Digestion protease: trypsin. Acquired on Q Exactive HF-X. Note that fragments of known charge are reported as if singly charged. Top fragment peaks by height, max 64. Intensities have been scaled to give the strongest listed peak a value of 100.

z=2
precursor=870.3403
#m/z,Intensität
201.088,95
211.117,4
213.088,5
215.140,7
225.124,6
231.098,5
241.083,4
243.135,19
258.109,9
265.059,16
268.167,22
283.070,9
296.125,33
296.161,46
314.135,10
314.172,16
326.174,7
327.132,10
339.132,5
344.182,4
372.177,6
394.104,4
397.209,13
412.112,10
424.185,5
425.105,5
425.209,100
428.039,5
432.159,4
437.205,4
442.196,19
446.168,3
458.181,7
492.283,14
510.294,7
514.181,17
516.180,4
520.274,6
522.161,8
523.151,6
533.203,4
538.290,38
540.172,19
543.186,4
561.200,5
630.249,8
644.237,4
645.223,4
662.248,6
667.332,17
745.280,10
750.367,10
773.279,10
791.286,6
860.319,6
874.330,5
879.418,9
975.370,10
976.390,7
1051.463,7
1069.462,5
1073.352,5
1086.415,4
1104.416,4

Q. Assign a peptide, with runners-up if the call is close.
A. (-17.03)-QLAELETEDGMQES(+79.97)P
Assignment confidence: very strong, 99%

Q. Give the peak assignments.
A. {"201.09": "internal AE", "213.09": "internal ET-H2O", "215.14": "internal EL-CO", "225.12": "b2", "231.10": "internal ET", "243.14": "internal EL", "258.11": "internal QE", "265.06": "y2-H2O", "268.17": "a3", "283.07": "y2", "296.16": "b3", "314.14": "y3-H3PO4", "314.17": "internal LAE", "326.17": "internal LET-H2O", "344.18": "internal LET", "372.18": "internal ELE", "394.10": "y3-H2O", "397.21": "a4", "412.11": "y3", "425.11": "internal QES(+79.97)", "425.21": "b4", "432.16": "internal DGMQ", "442.20": "y4-H3PO4", "510.29": "a5", "520.27": "b5-H2O", "522.16": "y4-H2O", "538.29": "b5", "540.17": "y4", "667.33": "b6", "745.28": "y7-H3PO4", "750.37": "b7-H2O", "874.33": "y8-H3PO4", "879.42": "b8-H2O", "975.37": "y9-H3PO4", "1051.46": "b10-H2O", "1069.46": "b10", "1073.35": "y9", "1104.42": "y10-H3PO4"}

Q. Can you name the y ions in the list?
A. y2, y3, y4 and y9.

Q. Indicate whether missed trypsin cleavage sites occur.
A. The peptide contains none.

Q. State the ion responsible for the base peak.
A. It is b4 at m/z 425.209: the first 4 residues (QLAE), charge 1+.

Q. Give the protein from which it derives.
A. Myotubularin-related protein 9 (MTMR9, Q96QG7), residues 535 to 549.